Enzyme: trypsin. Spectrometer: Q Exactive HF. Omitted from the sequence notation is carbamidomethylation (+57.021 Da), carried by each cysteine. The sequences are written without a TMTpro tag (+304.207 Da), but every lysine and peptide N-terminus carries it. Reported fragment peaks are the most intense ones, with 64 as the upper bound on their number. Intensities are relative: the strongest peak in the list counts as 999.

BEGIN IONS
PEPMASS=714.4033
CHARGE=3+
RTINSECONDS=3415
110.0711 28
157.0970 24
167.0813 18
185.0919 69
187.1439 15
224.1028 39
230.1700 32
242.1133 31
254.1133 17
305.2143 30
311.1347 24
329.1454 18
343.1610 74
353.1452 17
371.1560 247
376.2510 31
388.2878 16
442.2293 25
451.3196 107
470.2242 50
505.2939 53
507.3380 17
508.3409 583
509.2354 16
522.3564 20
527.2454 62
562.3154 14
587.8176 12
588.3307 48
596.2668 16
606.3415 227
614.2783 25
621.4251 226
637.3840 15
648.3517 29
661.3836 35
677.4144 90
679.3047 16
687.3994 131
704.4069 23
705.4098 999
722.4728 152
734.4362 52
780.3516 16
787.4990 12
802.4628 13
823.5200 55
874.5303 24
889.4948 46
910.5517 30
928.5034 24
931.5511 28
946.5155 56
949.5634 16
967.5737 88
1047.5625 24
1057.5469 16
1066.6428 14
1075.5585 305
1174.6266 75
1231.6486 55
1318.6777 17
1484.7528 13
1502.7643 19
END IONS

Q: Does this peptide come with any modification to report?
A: The answer is no.

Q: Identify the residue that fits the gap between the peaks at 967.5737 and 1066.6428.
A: Difference 99.0691, in line with valine (V) (residue mass 99.0684).

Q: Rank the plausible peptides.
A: {"AETVPSGEVGSTTLGK": "secure, 99%"}

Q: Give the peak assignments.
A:
157.0970 int(VG)
167.0813 int(PS-H2O)
185.0919 int(PS)
224.1028 int(PSG-H2O)
242.1133 int(PSG)
305.2143 intact tag
343.1610 int(GEVG)
371.1560 int(PSGE)
376.2510 b1
451.3196 y1
470.2242 int(PSGEV)
505.2939 b2
508.3409 y2
527.2454 int(PSGEVG)
588.3307 b3-H2O
606.3415 b3
621.4251 y3
677.4144 a4
687.3994 b4-H2O
705.4098 b4
722.4728 y4
802.4628 b5
823.5200 y5
889.4948 b6
910.5517 y6
928.5034 b7-H2O
946.5155 b7
949.5634 y7-H2O
967.5737 y7
1047.5625 a8
1057.5469 b8-H2O
1066.6428 y8
1075.5585 b8
1174.6266 b9
1231.6486 b10
1318.6777 b11
1502.7643 b13-H2O

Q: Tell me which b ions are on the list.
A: b1, b2, b3, b4, b5, b6, b7, b8, b9, b10 and b11.